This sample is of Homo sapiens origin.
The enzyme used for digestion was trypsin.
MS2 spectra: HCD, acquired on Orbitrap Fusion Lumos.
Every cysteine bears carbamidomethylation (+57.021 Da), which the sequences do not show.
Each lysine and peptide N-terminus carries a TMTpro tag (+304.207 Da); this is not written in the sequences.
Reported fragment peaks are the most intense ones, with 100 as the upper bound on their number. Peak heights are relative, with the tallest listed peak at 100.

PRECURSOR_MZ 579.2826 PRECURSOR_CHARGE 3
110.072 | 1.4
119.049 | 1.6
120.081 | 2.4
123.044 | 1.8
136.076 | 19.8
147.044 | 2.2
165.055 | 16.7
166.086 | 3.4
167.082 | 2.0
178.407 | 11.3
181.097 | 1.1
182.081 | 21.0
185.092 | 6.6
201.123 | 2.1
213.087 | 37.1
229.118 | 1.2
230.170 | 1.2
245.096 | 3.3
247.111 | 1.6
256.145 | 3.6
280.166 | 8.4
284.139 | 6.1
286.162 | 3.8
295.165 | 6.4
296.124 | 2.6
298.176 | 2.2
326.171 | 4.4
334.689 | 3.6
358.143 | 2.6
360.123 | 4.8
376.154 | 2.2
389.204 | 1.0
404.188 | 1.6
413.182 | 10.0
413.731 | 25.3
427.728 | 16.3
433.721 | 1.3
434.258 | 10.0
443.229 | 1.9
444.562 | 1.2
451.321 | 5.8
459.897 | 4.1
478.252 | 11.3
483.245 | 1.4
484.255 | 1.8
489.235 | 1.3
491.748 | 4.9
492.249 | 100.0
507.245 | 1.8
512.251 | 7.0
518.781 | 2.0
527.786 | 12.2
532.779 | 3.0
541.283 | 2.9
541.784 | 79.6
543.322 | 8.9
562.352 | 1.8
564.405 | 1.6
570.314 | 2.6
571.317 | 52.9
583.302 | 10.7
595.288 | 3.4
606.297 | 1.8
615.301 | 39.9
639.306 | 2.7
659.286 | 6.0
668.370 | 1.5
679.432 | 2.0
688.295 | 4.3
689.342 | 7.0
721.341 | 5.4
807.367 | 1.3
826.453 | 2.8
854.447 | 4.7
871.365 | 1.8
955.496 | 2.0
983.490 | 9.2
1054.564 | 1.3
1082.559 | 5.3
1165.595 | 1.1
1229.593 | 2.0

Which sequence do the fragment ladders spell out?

Precursor record: m/z 579.2826 | charge 3+ | neutral mass 1734.826 Da.

Reading from the C-terminal end, the y series starts at water plus a proton (19.018):
y1 182.081: +163.063 = Y
y2 295.165: +113.084 = L/I
y4 507.245: +212.080 = possibly D + P
Taking the last y ion from MH+ leaves 1228.59 = an open gap

b series (read from the N-terminus; start 1.007, a proton):
b1 434.258: +433.251 = E with the terminal +304.21
b2 571.317: +137.059 = H
b3 668.370: +97.053 = P
b4 854.447: +186.077 = W
b5 983.490: +129.043 = E
b6 1082.559: +99.069 = V
b7 1229.593: +147.034 = M(+15.99)

From these steps alone: EHPWEVM[Oxidation][gap 212.080]LY. L is written for L/I.

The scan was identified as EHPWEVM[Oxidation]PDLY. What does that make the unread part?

PD accounts for the 212.080 gap (calc. 212.080).
Whole peptide: calculated 1734.825 Da, measured 1734.826.

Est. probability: 99%
Matched peaks: b5²⁺ = 492.25, b6²⁺ = 541.78, b2 = 571.32, b7²⁺ = 615.30, PD internal = 213.09, y1 = 182.08, Y immonium = 136.08, b4²⁺ = 427.73, PWE internal = 413.18, b1 = 434.26, b5 = 983.49, a2 = 543.32, PWEV internal = 512.25, PD-CO internal = 185.09, y2 = 295.17, PW internal = 284.14, PWEVM[Oxidation] internal = 659.29, b9²⁺ = 721.34, b6 = 1082.56, M[Oxidation]PD internal = 360.12, b4 = 854.45, PDL internal = 326.17, b2²⁺ = 286.16, b3²⁺ = 334.69, PW-CO internal = 256.15, M[Oxidation]P internal = 245.10, b6-H2O²⁺ = 532.78, a4 = 826.45, EVM[Oxidation]-H2O internal = 358.14, EVM[Oxidation] internal = 376.15, EV-CO internal = 201.12, a5 = 955.50, b7 = 1229.59, y4 = 507.25, b7-H2O²⁺ = 606.30, VM[Oxidation] internal = 247.11, b3 = 668.37, H immonium = 110.07, b5-H2O²⁺ = 483.25, a6 = 1054.56, y4-H2O = 489.24, EV internal = 229.12, b7-CH4SO = 1165.60